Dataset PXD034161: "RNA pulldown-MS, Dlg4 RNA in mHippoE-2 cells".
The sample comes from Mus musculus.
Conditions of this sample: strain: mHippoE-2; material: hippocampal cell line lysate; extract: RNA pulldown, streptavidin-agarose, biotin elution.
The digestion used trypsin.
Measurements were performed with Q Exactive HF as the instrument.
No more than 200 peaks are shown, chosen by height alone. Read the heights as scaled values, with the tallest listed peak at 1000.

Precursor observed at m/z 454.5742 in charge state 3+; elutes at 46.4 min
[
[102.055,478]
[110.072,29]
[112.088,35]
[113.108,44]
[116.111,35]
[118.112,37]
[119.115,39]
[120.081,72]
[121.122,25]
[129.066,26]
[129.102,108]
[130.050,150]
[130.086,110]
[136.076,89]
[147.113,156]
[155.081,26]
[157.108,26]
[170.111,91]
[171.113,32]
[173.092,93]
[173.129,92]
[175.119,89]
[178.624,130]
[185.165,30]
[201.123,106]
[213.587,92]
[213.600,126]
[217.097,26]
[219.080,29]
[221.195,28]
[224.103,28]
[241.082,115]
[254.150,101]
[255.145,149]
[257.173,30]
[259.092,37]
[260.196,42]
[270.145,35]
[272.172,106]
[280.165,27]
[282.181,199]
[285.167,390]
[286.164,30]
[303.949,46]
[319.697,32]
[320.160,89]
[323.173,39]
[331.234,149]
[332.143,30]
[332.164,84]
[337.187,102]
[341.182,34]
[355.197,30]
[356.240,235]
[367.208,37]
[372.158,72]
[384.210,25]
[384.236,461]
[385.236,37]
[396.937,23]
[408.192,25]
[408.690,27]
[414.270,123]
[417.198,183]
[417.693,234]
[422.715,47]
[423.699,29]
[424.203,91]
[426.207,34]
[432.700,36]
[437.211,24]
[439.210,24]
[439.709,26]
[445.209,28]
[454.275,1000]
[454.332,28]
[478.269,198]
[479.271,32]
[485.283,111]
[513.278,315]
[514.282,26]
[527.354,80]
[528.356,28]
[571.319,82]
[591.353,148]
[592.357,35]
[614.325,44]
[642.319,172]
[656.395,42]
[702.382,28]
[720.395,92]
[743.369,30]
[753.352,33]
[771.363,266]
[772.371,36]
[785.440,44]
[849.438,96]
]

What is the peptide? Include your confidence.
RQVEEEIM[+15.9949]ALK (prob. 99%)

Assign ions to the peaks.
102.06 is imm(E), 112.09 is imm(R-NH3), 129.10 is y1-H2O, 130.09 is y1-NH3, 147.11 is y1, 257.17 is a2, 260.20 is y2, 285.17 is b2, 331.23 is y3, 332.16 is internal IM[+15.9949]A, 356.24 is a3, 367.21 is b3-NH3, 384.24 is b3, 385.24 is b3+i, 414.27 is y4-CH4SO, 478.27 is y4, 479.27 is y4+i, 485.28 is a4, 513.28 is b4, 514.28 is b4+i, 527.35 is y5-CH4SO, 528.36 is y5-CH4SO+i, 591.35 is y5, 592.36 is y5+i, 614.33 is a5, 642.32 is b5, 656.40 is y6-CH4SO, 702.38 is y6-H2O, 720.40 is y6, 743.37 is a6, 753.35 is b6-H2O, 771.36 is b6, 772.37 is b6+i, 785.44 is y7-CH4SO, 849.44 is y7